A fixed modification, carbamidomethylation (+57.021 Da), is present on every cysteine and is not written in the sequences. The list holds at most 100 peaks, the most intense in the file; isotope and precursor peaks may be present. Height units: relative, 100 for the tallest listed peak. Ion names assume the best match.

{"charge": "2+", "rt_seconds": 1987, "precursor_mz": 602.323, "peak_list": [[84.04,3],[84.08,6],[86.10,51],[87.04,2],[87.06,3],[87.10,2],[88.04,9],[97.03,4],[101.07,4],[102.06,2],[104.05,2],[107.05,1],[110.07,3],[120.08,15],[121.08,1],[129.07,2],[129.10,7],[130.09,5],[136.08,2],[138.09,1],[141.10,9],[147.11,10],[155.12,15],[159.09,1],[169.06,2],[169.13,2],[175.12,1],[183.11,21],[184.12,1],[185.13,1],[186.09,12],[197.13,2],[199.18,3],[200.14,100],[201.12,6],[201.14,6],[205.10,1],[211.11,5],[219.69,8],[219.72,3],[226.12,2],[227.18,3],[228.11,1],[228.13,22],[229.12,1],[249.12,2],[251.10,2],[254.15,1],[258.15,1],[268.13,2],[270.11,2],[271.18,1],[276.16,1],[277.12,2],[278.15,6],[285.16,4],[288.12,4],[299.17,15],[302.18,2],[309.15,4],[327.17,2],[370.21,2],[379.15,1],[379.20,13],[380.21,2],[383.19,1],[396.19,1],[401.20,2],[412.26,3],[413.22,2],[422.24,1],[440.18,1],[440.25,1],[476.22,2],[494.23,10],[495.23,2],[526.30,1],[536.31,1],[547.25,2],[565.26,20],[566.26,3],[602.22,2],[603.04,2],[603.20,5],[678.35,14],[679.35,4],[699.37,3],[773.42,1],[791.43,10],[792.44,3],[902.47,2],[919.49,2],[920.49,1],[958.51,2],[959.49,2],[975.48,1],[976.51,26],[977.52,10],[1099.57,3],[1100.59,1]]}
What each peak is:
147.11: y1 +K
278.15: y2 +M
379.20: y3 +T
494.23: y4 +D
565.26: y5 +A
678.35: y6 +I
791.43: y7 +L
919.49: y8 +Q
976.51: y9 +G
228.13: b2 +NI
285.16: b3 +G
413.22: b4 +Q
526.30: b5 +L
129.10: y1-H2O
130.09: y1-NH3
476.22: y4-H2O
547.25: y5-H2O
773.42: y7-H2O
902.47: y8-NH3
958.51: y9-H2O
959.49: y9-NH3
211.11: b2-NH3
268.13: b3-NH3
396.19: b4-NH3
87.06: a1
200.14: a2
185.13: internal IA
186.09: internal GQ
199.18: internal LI-CO
227.18: internal LI
270.11: internal ADT-H2O
288.12: internal ADT
299.17: internal IGQ
401.20: internal IADT
412.26: internal IGQL
84.04: imm. Q-NH3
84.08: imm. K-NH3
86.10: imm. L/I
88.04: imm. D
101.07: imm. Q
104.05: imm. M
87.10: imm. L/I 13C
201.14: a2 13C
380.21: y3 13C
495.23: y4 13C
679.35: y6 13C
792.44: y7 13C
920.49: y8 13C
977.52: y9 13C
First choice: NIGQLIADTMK
Conf.: almost certain, 99%
Elemental formula: C51H90N14O17S | Bond coverage: 9 of 10 | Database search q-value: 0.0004 | Observed mass: 1202.631 Da | Stretches of unproven order: N1-I2

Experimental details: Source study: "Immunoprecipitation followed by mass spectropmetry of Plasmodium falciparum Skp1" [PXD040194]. The sample comes from Plasmodium falciparum 3D7. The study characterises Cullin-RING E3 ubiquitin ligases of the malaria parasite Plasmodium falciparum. The digestion used trypsin. Measured on Q Exactive HF (HCD).